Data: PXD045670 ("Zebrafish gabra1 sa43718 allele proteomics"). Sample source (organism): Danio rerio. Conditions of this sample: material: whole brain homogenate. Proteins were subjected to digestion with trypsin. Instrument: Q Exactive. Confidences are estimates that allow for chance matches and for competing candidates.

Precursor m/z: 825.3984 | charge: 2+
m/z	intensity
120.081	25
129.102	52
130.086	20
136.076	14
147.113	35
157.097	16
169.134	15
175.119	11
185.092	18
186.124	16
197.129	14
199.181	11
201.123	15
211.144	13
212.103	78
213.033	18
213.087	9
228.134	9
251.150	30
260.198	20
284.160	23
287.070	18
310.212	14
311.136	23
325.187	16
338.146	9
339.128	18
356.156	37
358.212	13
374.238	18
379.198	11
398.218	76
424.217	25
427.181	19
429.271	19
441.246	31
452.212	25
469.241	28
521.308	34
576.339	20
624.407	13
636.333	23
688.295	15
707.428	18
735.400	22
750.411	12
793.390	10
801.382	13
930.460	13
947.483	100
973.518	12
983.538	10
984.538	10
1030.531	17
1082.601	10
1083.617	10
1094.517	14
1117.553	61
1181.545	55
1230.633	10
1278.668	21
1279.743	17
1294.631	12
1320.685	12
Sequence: SGPNISM[Oxidation]PDVDFNLK
Match confidence: uncertain, 50%
Could also be: SGPNISM[Oxidation]PDVDFNIK - uncertain, 50%
Ions assigned under the best match:
120.081	25	imm F
129.102	52	y1-18
130.086	20	y1-17
136.076	14	?
147.113	35	y1
157.097	16	?
169.134	15	?
175.119	11	?
185.092	18	?
186.124	16	?
197.129	14	?
199.181	11	?
201.123	15	?
211.144	13	?
212.103	78	?
213.033	18	?
213.087	9	?
228.134	9	?
251.150	30	?
260.198	20	y2
284.160	23	?
287.070	18	?
310.212	14	?
311.136	23	?
325.187	16	internal-PNI
338.146	9	b4-18
339.128	18	b4-17
356.156	37	b4
358.212	13	?
374.238	18	y3
379.198	11	?
398.218	76	?
424.217	25	?
427.181	19	internal-PDVD
429.271	19	?
441.246	31	a5
452.212	25	b5-17
469.241	28	b5
521.308	34	y4
576.339	20	?
624.407	13	?
636.333	23	y5
688.295	15	internal-PDVDFN
707.428	18	?
735.400	22	y6
750.411	12	?
793.390	10	precursor-64^2
801.382	13	?
930.460	13	y8-17
947.483	100	y8
973.518	12	?
983.538	10	?
984.538	10	?
1030.531	17	?
1082.601	10	?
1083.617	10	?
1094.517	14	y9
1117.553	61	y10-64
1181.545	55	y10
1230.633	10	y11-64
1278.668	21	?
1279.743	17	?
1294.631	12	y11
1320.685	12	?